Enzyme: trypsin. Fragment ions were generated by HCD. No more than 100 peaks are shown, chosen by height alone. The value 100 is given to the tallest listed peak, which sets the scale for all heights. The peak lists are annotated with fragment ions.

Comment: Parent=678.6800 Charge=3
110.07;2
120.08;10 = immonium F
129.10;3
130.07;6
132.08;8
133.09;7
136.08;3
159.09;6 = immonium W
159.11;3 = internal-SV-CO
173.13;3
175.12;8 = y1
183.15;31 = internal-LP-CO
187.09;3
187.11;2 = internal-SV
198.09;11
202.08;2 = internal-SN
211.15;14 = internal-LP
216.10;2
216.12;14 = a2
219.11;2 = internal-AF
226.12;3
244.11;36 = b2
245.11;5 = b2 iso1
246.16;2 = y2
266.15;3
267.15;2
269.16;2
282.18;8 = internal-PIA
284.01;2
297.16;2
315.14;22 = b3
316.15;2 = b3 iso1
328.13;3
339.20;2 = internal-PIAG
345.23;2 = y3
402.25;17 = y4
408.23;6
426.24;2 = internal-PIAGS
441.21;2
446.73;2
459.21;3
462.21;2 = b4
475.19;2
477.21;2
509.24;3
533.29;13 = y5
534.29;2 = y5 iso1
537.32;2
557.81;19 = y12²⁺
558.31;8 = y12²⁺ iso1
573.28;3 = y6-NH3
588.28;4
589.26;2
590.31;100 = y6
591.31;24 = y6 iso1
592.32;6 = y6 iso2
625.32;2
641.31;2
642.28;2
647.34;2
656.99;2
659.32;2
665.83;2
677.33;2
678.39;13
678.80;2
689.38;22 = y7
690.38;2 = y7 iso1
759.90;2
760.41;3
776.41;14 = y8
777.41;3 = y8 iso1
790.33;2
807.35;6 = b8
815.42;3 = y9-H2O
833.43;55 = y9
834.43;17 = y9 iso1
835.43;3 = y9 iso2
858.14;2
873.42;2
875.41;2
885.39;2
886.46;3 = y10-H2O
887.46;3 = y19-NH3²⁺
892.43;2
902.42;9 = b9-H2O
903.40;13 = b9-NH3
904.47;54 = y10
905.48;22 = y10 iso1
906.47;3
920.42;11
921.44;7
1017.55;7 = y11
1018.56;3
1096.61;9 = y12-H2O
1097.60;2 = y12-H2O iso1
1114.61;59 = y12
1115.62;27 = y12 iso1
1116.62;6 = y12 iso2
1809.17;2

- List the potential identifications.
  GWAFGSNSLPIAGSVGMGVAR - 99%